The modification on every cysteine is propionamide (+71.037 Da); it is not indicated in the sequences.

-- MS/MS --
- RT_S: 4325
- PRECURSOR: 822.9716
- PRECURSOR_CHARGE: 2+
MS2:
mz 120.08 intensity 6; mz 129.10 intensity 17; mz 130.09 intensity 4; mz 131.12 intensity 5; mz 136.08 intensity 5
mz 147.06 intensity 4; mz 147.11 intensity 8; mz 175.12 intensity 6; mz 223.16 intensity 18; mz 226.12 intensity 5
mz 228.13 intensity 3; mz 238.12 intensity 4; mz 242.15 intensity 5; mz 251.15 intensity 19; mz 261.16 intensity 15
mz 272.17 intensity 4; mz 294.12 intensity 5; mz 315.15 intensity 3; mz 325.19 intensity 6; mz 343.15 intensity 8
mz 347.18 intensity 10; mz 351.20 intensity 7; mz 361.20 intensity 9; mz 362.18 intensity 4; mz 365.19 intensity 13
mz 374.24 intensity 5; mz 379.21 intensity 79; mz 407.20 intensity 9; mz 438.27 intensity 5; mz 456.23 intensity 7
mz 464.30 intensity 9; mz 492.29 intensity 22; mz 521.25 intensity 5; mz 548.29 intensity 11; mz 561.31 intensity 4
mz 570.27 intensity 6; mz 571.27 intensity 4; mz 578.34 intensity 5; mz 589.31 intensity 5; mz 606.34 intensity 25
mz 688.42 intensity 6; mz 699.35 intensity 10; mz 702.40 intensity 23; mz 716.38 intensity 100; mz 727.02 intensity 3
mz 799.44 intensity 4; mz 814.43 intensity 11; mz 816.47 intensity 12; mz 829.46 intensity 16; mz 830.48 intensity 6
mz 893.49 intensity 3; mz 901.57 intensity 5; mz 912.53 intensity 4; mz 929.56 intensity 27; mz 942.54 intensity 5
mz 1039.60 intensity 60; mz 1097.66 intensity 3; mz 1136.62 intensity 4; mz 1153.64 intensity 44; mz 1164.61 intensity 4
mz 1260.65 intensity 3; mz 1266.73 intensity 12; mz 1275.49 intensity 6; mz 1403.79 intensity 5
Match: LQHINPLLPACLNK
Probability: 0.99
Modifications: only the fixed ones | Formula: C74H125N21O19S | Theoretical neutral mass: 1643.9181 Da | Mass error: +6.4 ppm | Protein match: Mini-chromosome maintenance complex-binding protein (MCMBP, Q9BTE3)
Annotated peaks: y1-H2O = 129.10; y1-NH3 = 130.09; y1 = 147.11; HI-CO internal = 223.16; IN internal = 228.13; b2 = 242.15; HI internal = 251.15; y2 = 261.16; INP internal = 325.19; PAC internal = 343.15; b3-H2O = 361.20; b3-NH3 = 362.18; HIN internal = 365.19; y3 = 374.24; b3 = 379.21; INPL internal = 438.27; LPAC internal = 456.23; a4 = 464.30; b4 = 492.29; y4 = 548.29; PACLN internal = 570.27; a5 = 578.34; b5-NH3 = 589.31; b5 = 606.34; y6-NH3 = 699.35; y12++ = 702.40; y6 = 716.38; b7-NH3 = 799.44; b7 = 816.47; y7 = 829.46; a8 = 901.57; b8-NH3 = 912.53; b8 = 929.56; y8 = 942.54; y9 = 1039.60; b10 = 1097.66; y10-NH3 = 1136.62; y10 = 1153.64; y11 = 1266.73; y12 = 1403.79

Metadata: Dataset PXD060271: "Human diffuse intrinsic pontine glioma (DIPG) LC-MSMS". In terms of species, the sample is from Homo sapiens. Peptides were generated by digestion with trypsin. The spectra come from Q Exactive HF, and fragmentation was by HCD.